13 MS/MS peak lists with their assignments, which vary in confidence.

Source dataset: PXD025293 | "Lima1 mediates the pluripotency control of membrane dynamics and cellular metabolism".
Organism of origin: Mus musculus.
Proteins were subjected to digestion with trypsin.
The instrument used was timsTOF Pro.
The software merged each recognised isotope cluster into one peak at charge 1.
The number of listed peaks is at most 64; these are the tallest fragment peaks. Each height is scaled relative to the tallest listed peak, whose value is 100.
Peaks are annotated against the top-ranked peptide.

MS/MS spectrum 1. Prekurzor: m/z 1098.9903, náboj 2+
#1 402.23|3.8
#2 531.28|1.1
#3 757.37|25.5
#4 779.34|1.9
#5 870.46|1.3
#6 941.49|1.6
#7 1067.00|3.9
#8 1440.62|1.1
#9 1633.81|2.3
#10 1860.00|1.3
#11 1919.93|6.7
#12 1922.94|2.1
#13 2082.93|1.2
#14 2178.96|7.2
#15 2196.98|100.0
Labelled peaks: y4+ (402.23), y5+ +E (531.28), y7+ +PE (757.37), y8+ +L (870.46), y9+ +A (941.49), y20+ (2082.93), b7+ (779.34), b14+ (1440.62), precursor-CH4SO++ (1067.00), precursor+ (2196.98)
Best match: NGMTVLM(diox)M(ox)GSADALPEEPSAK, long shot, 35%
Observed mass: 2195.966 Da

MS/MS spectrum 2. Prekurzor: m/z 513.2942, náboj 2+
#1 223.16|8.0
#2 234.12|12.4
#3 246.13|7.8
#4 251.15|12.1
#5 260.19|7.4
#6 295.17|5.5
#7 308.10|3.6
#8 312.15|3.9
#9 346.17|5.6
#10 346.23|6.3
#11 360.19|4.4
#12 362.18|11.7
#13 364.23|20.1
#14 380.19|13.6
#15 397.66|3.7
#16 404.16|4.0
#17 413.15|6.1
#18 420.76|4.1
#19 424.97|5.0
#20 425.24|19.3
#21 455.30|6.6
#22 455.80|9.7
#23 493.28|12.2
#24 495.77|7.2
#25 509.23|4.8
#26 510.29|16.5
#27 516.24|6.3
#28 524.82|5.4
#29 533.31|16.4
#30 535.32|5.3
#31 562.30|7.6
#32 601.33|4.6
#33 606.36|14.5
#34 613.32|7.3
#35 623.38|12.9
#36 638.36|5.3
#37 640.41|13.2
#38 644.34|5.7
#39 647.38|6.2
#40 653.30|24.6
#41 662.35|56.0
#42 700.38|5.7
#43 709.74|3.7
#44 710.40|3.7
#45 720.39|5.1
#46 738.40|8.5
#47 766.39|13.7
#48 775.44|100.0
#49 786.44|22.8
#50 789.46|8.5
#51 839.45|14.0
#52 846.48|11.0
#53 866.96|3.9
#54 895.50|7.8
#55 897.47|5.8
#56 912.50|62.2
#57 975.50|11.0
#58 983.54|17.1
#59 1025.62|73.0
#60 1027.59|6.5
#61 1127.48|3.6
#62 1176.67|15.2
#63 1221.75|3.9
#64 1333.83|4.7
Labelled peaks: y2+ +LK (260.19), y4+ +IC(cam) (533.31), y5+ +E (662.35), y6+ +L (775.44), y7+ +H (912.50), b2+ +LH (251.15), b3+ +L (364.23), b4+ +E (493.28), b5+ +I (606.36), b6+ +C(cam) (766.39), y5-H2O+ (644.34), b3-H2O+ (346.23), a2+ (223.16), a6+ (738.40), int HLE (380.19), int LEIC(cam) (516.24)
Best match: LHLEIC(cam)LK, near certain, 99%
Observed mass: 1024.574 Da | Cleavage: one end was not made by the enzyme

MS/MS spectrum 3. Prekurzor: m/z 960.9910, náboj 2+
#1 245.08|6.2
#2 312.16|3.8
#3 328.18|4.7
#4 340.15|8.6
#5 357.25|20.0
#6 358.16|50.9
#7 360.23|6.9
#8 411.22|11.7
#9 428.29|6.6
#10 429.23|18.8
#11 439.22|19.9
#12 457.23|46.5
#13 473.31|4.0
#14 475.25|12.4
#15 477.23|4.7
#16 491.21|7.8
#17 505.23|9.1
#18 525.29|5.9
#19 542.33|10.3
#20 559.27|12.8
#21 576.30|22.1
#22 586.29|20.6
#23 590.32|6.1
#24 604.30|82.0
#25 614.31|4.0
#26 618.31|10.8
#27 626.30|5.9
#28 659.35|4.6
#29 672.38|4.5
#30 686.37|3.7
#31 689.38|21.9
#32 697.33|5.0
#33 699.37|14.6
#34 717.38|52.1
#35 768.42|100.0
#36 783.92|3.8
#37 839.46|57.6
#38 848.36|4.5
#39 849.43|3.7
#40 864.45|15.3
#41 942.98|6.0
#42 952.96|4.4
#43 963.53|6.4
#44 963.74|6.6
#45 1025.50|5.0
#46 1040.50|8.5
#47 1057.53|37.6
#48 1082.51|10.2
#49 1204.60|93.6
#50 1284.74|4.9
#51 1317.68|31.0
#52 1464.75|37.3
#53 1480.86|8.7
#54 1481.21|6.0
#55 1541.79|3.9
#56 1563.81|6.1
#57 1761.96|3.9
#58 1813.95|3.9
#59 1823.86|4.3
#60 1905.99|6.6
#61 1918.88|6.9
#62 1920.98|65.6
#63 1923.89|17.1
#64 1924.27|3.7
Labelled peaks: y3+ +PLK (357.25), y4+ +A (428.29), y5+ +N (542.33), y7+ +PE (768.42), y8+ +A (839.46), y9+ +W(diox) (1057.53), y10+ +F (1204.60), y11+ +I (1317.68), y12+ +F (1464.75), y13+ +V (1563.81), b2+ +ED (245.08), b3+ +L (358.16), b4+ +V (457.23), b5+ +F (604.30), b6+ +I (717.38), b7+ +F (864.45), b8+ +W(diox) (1082.51), y9-NH3+ (1040.50), b3-H2O+ (340.15), b4-H2O+ (439.22), b5-H2O+ (586.29), b6-H2O+ (699.37), a4+ (429.23), a5+ (576.30), a6+ (689.38), precursor+ (1920.98), int DLV (328.18), int LVF (360.23), int LVFI (473.31), int DLVF (475.25), int FIFW(diox) (626.30)
Best match: EDLVFIFW(diox)APENAPLK, very likely, 90%
Observed mass: 1919.967 Da

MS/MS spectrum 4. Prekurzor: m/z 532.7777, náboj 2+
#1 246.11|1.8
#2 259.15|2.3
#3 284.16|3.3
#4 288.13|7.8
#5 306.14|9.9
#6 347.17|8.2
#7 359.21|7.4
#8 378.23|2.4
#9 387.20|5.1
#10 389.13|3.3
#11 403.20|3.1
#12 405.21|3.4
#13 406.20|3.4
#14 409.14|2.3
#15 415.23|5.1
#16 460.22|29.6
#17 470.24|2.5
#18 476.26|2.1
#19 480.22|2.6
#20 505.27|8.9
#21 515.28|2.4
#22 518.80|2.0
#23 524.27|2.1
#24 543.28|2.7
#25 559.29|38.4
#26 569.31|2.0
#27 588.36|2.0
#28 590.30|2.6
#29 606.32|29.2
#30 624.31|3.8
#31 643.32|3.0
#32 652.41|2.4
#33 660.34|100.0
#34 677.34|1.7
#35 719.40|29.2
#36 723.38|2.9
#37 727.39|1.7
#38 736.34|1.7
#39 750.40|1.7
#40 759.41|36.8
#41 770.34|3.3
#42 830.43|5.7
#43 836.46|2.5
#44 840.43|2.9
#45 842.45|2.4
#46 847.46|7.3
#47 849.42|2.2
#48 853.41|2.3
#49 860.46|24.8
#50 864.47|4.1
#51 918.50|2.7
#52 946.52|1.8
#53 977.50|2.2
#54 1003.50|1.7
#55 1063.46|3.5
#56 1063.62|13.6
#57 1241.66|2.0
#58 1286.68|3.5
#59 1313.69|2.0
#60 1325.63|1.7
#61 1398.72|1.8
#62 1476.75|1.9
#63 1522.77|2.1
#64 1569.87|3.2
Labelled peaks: y3+ +NNR (403.20), y4+ +G (460.22), y5+ +V (559.29), y6+ +T (660.34), y7+ +V (759.41), y8+ +T (860.46), b3+ +GFT (306.14), b4+ +V (405.21), y6-NH3+ (643.32), y8-H2O+ (842.45), b3-H2O+ (288.13), b4-H2O+ (387.20), precursor-NH3++ (524.27)
Best match: GFTVTVGNNR, near certain, 99%
Observed mass: 1063.541 Da | Cleavage: one end was not made by the enzyme

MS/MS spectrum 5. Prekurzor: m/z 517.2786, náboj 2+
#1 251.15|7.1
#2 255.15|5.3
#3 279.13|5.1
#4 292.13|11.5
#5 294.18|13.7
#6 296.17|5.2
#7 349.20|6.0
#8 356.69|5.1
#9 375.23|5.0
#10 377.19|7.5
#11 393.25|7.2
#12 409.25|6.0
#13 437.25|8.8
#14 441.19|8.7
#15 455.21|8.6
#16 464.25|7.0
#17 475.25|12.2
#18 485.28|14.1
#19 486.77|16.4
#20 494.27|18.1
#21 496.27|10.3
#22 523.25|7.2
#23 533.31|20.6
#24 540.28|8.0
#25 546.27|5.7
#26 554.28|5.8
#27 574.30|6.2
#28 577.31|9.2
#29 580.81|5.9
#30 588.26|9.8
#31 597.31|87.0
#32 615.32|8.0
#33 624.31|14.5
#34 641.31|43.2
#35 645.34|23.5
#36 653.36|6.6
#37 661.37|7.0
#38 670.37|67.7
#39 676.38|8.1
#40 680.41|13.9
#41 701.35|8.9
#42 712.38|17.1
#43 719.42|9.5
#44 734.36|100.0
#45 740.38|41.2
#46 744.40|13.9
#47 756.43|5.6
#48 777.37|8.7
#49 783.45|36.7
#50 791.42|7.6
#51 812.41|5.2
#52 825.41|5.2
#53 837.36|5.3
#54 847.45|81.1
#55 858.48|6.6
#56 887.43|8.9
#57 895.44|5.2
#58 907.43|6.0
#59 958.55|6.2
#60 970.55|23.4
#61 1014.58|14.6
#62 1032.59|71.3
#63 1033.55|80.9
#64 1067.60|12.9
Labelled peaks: y2+ +FK (294.18), y3+ +V (393.25), y4+ +M(ox) (540.28), y5+ +G (597.31), y6+ +H (734.36), y7+ +L (847.45), b4+ (437.25), b5+ +G (494.27), b6+ +M(ox) (641.31), b7+ +V (740.38), b8+ +F (887.43), y4-NH3+ (523.25), y5-CH4SO+ (533.31), y6-CH4SO+ (670.37), y7-CH4SO+ (783.45), b6-CH4SO+ (577.31), b7-CH4SO+ (676.38), a4+ (409.25), a7+ (712.38), precursor-CH4SO++ (485.28), precursor+ (1033.55), int HGM(ox)V (441.19), int LHGM(ox) (455.21)
Best match: SVLHGM(ox)VFK, near certain, 99%
Observed mass: 1032.543 Da | Cleavage: one end was not made by the enzyme

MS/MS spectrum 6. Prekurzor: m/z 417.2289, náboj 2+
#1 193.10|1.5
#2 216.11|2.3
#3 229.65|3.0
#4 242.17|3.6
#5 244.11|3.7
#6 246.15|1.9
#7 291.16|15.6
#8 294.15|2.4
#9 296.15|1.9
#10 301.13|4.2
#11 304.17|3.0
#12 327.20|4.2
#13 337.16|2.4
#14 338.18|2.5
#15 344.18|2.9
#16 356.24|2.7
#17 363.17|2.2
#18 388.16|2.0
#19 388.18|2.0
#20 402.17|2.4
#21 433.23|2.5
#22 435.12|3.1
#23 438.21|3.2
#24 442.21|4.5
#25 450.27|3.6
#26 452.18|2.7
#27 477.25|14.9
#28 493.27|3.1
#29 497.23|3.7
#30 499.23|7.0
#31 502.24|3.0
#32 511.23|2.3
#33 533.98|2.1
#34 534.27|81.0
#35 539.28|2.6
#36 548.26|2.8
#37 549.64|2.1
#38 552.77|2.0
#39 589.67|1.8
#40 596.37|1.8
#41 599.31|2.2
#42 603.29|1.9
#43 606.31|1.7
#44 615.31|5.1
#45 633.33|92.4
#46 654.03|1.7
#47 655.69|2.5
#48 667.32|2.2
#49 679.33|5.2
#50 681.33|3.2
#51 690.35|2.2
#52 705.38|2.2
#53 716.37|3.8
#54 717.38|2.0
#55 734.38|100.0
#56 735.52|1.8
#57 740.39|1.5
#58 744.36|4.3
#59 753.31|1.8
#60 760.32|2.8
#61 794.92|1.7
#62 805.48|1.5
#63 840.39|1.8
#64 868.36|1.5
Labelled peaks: y3+ +GSK (291.16), y4+ +W (477.25), y5+ +G (534.27), y6+ +V (633.33), y7+ +T (734.38), y7-H2O+ (716.37), int GW-CO (216.11), int GW (244.11), int GWG (301.13), int GWGS (388.16)
Best match: VTVGWGSK, near certain, 99%
Observed mass: 832.443 Da | Cleavage: one end was not made by the enzyme

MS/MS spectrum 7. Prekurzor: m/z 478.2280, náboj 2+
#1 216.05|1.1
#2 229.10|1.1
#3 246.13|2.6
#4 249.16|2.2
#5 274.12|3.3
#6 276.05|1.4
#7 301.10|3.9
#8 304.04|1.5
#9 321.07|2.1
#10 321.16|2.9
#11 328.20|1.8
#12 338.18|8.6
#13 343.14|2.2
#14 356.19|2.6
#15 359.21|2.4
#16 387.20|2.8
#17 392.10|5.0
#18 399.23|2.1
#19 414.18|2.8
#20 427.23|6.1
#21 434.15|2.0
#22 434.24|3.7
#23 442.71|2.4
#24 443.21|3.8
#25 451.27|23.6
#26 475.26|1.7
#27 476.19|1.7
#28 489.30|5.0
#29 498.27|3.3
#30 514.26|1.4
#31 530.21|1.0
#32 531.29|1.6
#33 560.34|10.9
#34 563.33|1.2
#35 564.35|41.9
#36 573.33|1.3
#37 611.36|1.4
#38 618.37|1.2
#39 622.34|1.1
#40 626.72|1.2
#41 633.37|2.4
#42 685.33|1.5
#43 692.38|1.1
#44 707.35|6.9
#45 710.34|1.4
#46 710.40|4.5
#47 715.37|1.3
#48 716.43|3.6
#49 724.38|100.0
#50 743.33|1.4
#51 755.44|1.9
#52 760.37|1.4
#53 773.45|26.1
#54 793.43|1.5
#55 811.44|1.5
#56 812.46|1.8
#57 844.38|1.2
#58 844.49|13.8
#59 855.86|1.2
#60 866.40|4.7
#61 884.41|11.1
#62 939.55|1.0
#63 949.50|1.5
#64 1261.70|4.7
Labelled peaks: y2+ +YR (338.18), y3+ +L (451.27), y4+ +L (564.35), y5+ +C(cam) (724.38), y6+ +C(cam) (884.41), y6++ (442.71), b3+ +AC(cam)C(cam) (392.10), y2-NH3+ (321.16), y3-NH3+ (434.24), y5-NH3+ (707.35), int C(cam)L (274.12), int C(cam)C(cam) (321.07), int C(cam)LL (387.20), int C(cam)C(cam)L (434.15)
Best match: AC(cam)C(cam)LLYR, near certain, 99%
Observed mass: 954.441 Da | Cleavage: one end was not made by the enzyme

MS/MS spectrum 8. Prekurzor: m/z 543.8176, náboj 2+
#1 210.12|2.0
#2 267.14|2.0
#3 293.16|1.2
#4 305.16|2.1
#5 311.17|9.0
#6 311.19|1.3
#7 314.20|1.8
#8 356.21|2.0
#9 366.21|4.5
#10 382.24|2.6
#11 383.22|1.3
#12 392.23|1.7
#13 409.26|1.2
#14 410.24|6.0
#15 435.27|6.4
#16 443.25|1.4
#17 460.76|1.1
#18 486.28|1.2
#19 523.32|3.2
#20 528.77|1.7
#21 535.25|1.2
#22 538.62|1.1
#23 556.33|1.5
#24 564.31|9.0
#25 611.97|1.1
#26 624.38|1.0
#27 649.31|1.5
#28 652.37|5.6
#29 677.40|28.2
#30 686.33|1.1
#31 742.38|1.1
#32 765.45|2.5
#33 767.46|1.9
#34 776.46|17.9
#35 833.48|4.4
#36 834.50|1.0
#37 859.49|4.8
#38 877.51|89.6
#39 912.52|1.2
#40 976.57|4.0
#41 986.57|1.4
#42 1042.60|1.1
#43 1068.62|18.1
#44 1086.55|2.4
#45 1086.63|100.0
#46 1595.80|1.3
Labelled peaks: no ion series assigned
Best match: not identified
Observed mass: 1085.621 Da

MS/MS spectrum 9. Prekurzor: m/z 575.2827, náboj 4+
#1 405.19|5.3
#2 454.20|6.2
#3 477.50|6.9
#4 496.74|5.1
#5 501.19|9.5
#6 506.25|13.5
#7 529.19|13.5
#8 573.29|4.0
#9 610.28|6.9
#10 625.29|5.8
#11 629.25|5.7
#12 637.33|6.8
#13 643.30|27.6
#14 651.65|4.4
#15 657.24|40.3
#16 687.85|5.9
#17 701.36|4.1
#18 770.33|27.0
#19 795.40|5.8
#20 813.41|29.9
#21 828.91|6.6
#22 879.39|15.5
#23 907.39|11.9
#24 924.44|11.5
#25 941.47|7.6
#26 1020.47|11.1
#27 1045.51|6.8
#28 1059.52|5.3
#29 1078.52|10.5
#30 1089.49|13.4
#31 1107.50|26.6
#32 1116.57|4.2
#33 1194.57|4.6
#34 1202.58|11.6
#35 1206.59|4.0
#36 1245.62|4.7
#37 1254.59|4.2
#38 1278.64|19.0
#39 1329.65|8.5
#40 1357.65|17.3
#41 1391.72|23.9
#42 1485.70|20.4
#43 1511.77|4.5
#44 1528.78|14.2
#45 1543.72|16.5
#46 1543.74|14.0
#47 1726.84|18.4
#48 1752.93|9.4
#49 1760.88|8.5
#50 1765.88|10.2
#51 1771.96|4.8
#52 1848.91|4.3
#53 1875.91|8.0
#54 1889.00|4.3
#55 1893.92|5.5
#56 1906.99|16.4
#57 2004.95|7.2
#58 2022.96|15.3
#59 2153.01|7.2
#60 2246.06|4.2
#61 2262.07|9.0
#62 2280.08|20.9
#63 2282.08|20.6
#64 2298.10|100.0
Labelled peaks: y3+ +EEK (405.19), y4+ +T (506.25), y5+ +H (643.30), y7+ +GI (813.41), y8+ +Q (941.47), y9+ +H (1078.52), y11+ +SI (1278.64), y12+ +L (1391.72), y13+ +H (1528.78), y16+ +HQI (1906.99), y16++++ (477.50), b4+ (529.19), b5+ +Q (657.24), b6+ +I (770.33), b7+ +H (907.39), b7++ (454.20), b8+ +L (1020.47), b9+ +S (1107.50), b11+ +IH (1357.65), b12+ +Q (1485.70), b16+ (1893.92), b17+ +E (2022.96), y5-H2O+ (625.29), y7-H2O+ (795.40), y8-NH3+ (924.44), y12-NH3++ (687.85), y13-NH3+ (1511.77), b9-H2O+ (1089.49), b10-H2O+ (1202.58), b16-H2O+ (1875.91), b17-H2O+ (2004.95), a4+ (501.19), a5+ (629.25), a7+ (879.39), a11+ (1329.65), precursor+ (2298.10)
Best match: C(pyrocam)FTHQIHLSIHQGIHTEEK, likely, 70%
Observed mass: 2297.102 Da

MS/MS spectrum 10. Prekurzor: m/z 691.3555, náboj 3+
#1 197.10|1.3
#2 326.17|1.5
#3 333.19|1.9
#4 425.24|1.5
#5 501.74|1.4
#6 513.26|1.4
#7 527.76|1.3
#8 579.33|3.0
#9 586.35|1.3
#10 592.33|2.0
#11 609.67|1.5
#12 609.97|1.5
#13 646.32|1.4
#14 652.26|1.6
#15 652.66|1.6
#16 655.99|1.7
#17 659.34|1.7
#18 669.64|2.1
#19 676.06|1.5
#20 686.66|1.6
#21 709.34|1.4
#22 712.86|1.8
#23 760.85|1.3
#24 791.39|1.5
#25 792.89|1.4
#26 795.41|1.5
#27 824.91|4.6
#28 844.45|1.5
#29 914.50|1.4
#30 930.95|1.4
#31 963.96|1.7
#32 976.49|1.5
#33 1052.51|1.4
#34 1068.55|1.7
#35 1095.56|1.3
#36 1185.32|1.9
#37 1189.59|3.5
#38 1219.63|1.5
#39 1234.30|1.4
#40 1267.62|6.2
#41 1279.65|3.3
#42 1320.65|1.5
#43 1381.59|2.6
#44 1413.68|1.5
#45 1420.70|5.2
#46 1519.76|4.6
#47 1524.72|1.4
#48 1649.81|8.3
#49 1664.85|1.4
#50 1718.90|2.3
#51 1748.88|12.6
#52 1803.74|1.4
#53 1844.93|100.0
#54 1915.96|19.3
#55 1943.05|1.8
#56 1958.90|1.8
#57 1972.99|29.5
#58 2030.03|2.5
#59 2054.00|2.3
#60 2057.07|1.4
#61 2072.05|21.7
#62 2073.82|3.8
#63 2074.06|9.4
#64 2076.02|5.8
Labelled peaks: y2+ +WK (333.19), y4+ +FV (579.33), y8+ (1068.55), y11+ +THN (1420.70), y12+ +V (1519.76), y13++ +E (824.91), y15+ +PV (1844.93), y16+ +A (1915.96), y17+ +G (1972.99), b12+ (1279.65), precursor+ (2072.05), int PVE (326.17), int PVEV (425.24)
Best match: VGAPVEVTHNFQVDFVWK, near certain, 99%
Observed mass: 2071.045 Da | Cleavage: one end was not made by the enzyme

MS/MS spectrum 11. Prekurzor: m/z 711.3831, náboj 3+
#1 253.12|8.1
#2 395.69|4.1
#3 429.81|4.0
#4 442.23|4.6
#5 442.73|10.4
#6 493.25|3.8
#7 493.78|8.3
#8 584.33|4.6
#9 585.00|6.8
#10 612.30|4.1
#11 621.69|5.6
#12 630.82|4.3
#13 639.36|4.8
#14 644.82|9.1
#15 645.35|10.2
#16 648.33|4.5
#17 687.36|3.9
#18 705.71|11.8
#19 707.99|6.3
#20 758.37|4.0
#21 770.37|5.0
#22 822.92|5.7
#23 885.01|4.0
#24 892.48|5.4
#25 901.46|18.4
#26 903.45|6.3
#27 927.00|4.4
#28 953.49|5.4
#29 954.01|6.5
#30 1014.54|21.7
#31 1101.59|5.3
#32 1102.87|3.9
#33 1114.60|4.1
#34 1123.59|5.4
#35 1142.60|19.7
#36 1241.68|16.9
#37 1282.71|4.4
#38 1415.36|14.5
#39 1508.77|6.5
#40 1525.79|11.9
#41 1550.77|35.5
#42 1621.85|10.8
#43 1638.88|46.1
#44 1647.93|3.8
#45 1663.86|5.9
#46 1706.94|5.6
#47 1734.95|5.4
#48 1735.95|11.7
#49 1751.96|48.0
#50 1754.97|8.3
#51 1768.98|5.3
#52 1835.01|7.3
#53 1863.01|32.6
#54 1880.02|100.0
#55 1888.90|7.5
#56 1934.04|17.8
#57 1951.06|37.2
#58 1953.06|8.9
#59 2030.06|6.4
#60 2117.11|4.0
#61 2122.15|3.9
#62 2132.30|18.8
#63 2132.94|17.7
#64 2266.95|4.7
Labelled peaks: y2+ +AY (253.12), b4+ (493.25), b8+ (901.46), b9+ +L (1014.54), b10+ +Q (1142.60), b11+ +V (1241.68), b13+ +FH (1525.79), b14+ +L (1638.88), b15+ +L (1751.96), b16+ +Q (1880.02), b17+ +A (1951.06), y15-NH3+ (1735.95), b5-H2O+ (612.30), b7-H2O+ (770.37), b8-H2O++ (442.23), b8-NH3++ (442.73), b13-NH3+ (1508.77), b14-NH3+ (1621.85), b15-NH3+ (1734.95), b16-NH3+ (1863.01), b17-NH3+ (1934.04), precursor-NH3+++ (705.71)
Best match: QNHIHGTLLQVFHLLQAY, near certain, 99%
Observed mass: 2131.127 Da | Cleavage: one end was not made by the enzyme

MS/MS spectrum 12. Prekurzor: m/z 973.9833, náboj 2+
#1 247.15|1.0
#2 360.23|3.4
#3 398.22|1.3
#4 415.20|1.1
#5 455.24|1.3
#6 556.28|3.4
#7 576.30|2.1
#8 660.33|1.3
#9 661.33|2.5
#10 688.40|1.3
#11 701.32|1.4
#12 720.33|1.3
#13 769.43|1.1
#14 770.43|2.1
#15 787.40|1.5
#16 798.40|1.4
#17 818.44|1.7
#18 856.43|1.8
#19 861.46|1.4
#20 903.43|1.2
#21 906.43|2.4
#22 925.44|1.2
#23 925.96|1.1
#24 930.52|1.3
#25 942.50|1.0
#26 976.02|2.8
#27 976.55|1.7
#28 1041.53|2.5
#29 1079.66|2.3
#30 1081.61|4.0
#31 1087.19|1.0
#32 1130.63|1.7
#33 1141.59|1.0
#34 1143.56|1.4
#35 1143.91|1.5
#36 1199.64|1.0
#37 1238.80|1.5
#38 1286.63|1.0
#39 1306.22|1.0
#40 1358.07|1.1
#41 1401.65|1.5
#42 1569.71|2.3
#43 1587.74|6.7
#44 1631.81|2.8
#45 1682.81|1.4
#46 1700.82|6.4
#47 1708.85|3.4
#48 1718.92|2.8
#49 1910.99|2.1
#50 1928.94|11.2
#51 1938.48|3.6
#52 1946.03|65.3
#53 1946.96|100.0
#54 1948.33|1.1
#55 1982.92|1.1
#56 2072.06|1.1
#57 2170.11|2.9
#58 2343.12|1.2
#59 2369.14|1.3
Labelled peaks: y3+ +HNK (398.22), y4+ +G (455.24), y5+ +T (556.28), y7+ +EI (798.40), y10+ +SVG (1041.53), y13+ +TGS (1286.63), y14+ +D (1401.65), y14++ (701.32), y15+ +W (1587.74), y16+ +L (1700.82), b2+ +VF (247.15), b3+ +L (360.23), b5+ +WD (661.33), b8+ +TGS (906.43), y15-H2O+ (1569.71), y16-H2O+ (1682.81), precursor+ (1946.96)
Best match: VFLWDTGSSVGEITGHNK, very likely, 90%
Observed mass: 1945.952 Da | Cleavage: one end was not made by the enzyme

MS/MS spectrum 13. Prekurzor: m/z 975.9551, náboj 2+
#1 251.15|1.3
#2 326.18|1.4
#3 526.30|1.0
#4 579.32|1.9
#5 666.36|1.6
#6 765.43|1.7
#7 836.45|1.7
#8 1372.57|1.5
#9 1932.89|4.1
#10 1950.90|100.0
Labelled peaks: y3+ +LGH (326.18), y5+ +SL (526.30), y13+ (1372.57), b2+ +HI (251.15), b5+ +SQI (579.32), b6+ +S (666.36), b7+ +V (765.43), b8+ +A (836.45)
Best match: HISQISVADDDDESLLGH, very likely, 90%
Observed mass: 1949.896 Da | Cleavage: one end was not made by the enzyme